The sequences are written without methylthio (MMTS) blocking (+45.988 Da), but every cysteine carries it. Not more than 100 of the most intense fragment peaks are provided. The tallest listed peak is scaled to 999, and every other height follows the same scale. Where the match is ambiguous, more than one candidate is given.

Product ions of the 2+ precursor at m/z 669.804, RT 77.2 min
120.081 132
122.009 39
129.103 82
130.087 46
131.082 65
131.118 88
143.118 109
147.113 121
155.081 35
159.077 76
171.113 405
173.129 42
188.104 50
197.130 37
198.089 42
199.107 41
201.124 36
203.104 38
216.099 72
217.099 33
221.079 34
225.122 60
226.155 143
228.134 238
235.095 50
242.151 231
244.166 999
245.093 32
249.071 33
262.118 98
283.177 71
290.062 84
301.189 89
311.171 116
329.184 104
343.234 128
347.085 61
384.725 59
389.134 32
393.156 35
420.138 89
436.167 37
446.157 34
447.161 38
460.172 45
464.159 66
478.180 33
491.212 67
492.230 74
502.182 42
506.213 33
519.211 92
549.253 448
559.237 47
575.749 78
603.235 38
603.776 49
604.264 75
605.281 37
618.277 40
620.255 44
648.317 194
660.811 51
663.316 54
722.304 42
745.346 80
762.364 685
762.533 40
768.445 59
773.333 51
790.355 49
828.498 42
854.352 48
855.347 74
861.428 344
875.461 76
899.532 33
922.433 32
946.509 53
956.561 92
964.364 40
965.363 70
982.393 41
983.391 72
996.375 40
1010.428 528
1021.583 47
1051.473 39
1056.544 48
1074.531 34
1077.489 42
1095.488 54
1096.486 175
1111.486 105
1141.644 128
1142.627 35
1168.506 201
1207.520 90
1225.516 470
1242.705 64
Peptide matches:
1) LGGTCVNVGCVPK (0.99)
Molecular formula: C54H95N15O16S4 | Share of listed intensity explained: 65% | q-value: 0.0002 | From protein: Glutathione reductase (Gsr, A0A8I6A0A3) | Taxon: Rattus norvegicus | Precursor neutral mass: 1337.593 Da
Peaks accounted for:
mz,ion
129.103,y(1)-18
130.087,y(1)-17
131.082,internal GT-28
143.118,a(2)
147.113,y(1)
159.077,internal GT
171.113,b(2)
197.130,internal VP
198.089,internal GGT-18
216.099,internal GGT
221.079,internal CV-28
226.155,y(2)-18
228.134,b(3)
244.166,y(2)
249.071,internal CV
301.189,a(4)
311.171,b(4)-18
329.184,b(4)
343.234,y(3)
420.138,internal NVGC
460.172,b(5)-18
478.180,b(5)
492.230,y(4)
549.253,y(5)
559.237,b(6)-18
575.749,y(11)-18^2+
604.264,y(12)-18^2+
648.317,y(6)
745.346,y(7)-17
762.364,y(7)
773.333,b(8)-17
790.355,b(8)
861.428,y(8)
996.375,b(10)
1010.428,y(9)
1111.486,y(10)
1168.506,y(11)
1207.520,y(12)-18
1225.516,y(12)

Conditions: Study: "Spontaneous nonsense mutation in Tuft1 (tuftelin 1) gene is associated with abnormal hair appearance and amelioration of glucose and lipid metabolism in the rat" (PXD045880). The analysed material came from Rattus norvegicus. Conditions of this sample: strain: BXH6 recombinant inbred; material: liver; genotype: wild type. The protease here was trypsin. Instrument: Orbitrap Exploris 480 (fragmentation by HCD).